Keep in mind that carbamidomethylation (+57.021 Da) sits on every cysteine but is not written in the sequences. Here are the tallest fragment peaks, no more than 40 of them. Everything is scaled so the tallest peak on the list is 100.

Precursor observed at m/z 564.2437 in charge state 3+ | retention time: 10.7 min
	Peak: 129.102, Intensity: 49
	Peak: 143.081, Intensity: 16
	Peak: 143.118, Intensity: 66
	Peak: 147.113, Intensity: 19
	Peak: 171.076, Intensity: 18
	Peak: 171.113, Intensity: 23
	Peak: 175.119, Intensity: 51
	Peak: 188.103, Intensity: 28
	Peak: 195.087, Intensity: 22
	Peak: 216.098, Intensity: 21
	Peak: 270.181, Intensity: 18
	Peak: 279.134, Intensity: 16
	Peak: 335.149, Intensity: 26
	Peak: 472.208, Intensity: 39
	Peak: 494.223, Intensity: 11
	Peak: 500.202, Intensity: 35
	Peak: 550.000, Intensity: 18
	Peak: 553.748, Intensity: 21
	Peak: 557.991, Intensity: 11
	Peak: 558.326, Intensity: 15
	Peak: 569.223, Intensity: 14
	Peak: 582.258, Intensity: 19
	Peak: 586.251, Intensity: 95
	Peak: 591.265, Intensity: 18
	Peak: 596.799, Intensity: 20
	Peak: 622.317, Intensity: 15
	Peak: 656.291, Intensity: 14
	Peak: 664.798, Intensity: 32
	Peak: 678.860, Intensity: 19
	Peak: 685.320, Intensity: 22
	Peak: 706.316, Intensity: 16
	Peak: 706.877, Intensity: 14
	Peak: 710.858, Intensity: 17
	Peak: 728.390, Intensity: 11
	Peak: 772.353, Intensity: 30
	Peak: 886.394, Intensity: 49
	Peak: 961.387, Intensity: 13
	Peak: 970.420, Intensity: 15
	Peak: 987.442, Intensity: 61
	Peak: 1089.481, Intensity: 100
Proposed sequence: NTM[+15.9949]FGHTNSVNHCR (0.99)
Modifications: oxidation on M3
Formula: C67H103N25O23S2
Calculated mass: 1689.7100 Da
Precursor error: -0.4 ppm
Matched intensity: 53%
From protein: Apoptotic protease-activating factor 1 (APAF1, O14727)
Protein positions: 737-750
Order not fixed by the main ion series: N1-T2, G5-H6
Labelled peaks:
	Peak: 129.102, Intensity: 49 <?>
	Peak: 143.081, Intensity: 16 <?>
	Peak: 143.118, Intensity: 66 <?>
	Peak: 147.113, Intensity: 19 <?>
	Peak: 171.076, Intensity: 18 <?>
	Peak: 171.113, Intensity: 23 <?>
	Peak: 175.119, Intensity: 51 <y1>
	Peak: 188.103, Intensity: 28 <a2>
	Peak: 195.087, Intensity: 22 <int. GH>
	Peak: 216.098, Intensity: 21 <b2>
	Peak: 270.181, Intensity: 18 <?>
	Peak: 279.134, Intensity: 16 <?>
	Peak: 335.149, Intensity: 26 <y2>
	Peak: 472.208, Intensity: 39 <y3>
	Peak: 494.223, Intensity: 11 <y8^2+>
	Peak: 500.202, Intensity: 35 <?>
	Peak: 550.000, Intensity: 18 <?>
	Peak: 553.748, Intensity: 21 <y9-H2O^2+>
	Peak: 557.991, Intensity: 11 <?>
	Peak: 558.326, Intensity: 15 <?>
	Peak: 569.223, Intensity: 14 <y4-NH3>
	Peak: 582.258, Intensity: 19 <y10-H2O^2+>
	Peak: 586.251, Intensity: 95 <y4>
	Peak: 591.265, Intensity: 18 <y10^2+>
	Peak: 596.799, Intensity: 20 <?>
	Peak: 622.317, Intensity: 15 <?>
	Peak: 656.291, Intensity: 14 <y11-NH3^2+>
	Peak: 664.798, Intensity: 32 <y11^2+>
	Peak: 678.860, Intensity: 19 <?>
	Peak: 685.320, Intensity: 22 <y5>
	Peak: 706.316, Intensity: 16 <?>
	Peak: 706.877, Intensity: 14 <?>
	Peak: 710.858, Intensity: 17 <?>
	Peak: 728.390, Intensity: 11 <?>
	Peak: 772.353, Intensity: 30 <y6>
	Peak: 886.394, Intensity: 49 <y7>
	Peak: 961.387, Intensity: 13 <?>
	Peak: 970.420, Intensity: 15 <y8-NH3>
	Peak: 987.442, Intensity: 61 <y8>
	Peak: 1089.481, Intensity: 100 <?>

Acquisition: The biological source of the sample is Homo sapiens. Sample details: clinical group: histologically normal; time: adult; material: natural killer cells; extract: basic reversed-phase peptide fractionation; method: basic reversed-phase fractionation, LTQ Orbitrap Elite; fraction: 14. The digesting enzyme was trypsin. Dissociation method: HCD.